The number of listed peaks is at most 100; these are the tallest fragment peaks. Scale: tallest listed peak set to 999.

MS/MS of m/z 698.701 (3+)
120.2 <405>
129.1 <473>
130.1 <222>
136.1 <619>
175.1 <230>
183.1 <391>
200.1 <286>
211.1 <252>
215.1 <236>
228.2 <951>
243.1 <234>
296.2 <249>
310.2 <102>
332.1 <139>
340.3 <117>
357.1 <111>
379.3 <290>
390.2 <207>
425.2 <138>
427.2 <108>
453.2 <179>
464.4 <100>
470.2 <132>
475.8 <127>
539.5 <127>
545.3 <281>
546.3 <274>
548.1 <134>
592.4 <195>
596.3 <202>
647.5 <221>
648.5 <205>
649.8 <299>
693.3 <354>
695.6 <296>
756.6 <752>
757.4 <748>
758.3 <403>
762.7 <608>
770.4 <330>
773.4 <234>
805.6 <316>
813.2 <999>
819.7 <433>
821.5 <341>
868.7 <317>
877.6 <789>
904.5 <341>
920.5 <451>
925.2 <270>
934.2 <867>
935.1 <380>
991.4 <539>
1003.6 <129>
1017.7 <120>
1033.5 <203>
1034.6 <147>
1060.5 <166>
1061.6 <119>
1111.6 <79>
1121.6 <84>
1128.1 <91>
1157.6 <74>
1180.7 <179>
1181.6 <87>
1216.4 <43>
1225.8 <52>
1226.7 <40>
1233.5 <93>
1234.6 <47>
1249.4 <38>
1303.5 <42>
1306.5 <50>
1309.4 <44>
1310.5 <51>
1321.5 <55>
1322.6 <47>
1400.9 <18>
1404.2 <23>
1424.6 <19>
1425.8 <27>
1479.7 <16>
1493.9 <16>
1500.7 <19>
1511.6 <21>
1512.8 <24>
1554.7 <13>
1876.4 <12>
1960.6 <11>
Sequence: LNIEISDEFLVQFRQDK (confidence 99%)
Formula: C94H148N24O30
Backbone bonds with an ion: 12 of 16
Source protein: Unconventional myosin-Ib (Myo1b, P46735)
Residues: 1060-1076
Species: Mus musculus
Measured neutral mass: 2093.081 Da
Interpreted peaks: 120.2 is Imm-F, 129.1 is y1-18, 200.1 is a2, 211.1 is b2-17, 228.2 is b2, 390.2 is y3, 453.2 is b4-17, 470.2 is b4, 475.8 is y11^3, 693.3 is y5, 756.6 is y12^2, 813.2 is y13^2, 821.5 is y6, 877.6 is y14^2, 920.5 is y7, 925.2 is y15-18^2, 934.2 is y15^2, 991.4 is y16^2, 1033.5 is y8, 1034.6 is y8 iso1, 1157.6 is b10-17, 1180.7 is y9, 1181.6 is y9 iso1, 1424.6 is y11, 1511.6 is y12, 1512.8 is y12 iso1

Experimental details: Species sampled: Mus musculus. Protein cleavage by trypsin. Which instrument and fragmentation? Orbitrap Fusion and HCD. Expect fragment mass errors of up to 0.5 m/z.